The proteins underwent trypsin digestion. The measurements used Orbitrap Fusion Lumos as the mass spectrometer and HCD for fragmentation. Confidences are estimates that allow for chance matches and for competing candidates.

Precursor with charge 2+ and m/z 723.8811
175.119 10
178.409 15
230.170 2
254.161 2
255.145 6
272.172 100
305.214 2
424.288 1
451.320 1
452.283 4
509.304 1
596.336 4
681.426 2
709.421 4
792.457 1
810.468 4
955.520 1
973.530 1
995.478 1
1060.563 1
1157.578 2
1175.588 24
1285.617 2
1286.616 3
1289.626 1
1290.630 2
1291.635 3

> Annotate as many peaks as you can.
m/z 175.119: y1
m/z 272.172: y2
m/z 995.478: y9
m/z 452.283: b1
m/z 509.304: b2
m/z 596.336: b3
m/z 709.421: b4
m/z 810.468: b5
m/z 973.530: b6
m/z 1060.563: b7
m/z 1175.588: b8
m/z 254.161: y2-H2O
m/z 255.145: y2-NH3
m/z 792.457: b5-H2O
m/z 955.520: b6-H2O
m/z 1157.578: b8-H2O
m/z 424.288: a1
m/z 681.426: a4
m/z 305.214: whole tag

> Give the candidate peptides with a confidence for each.
1) [TMTpro]-FGSLTYSDPR [confident]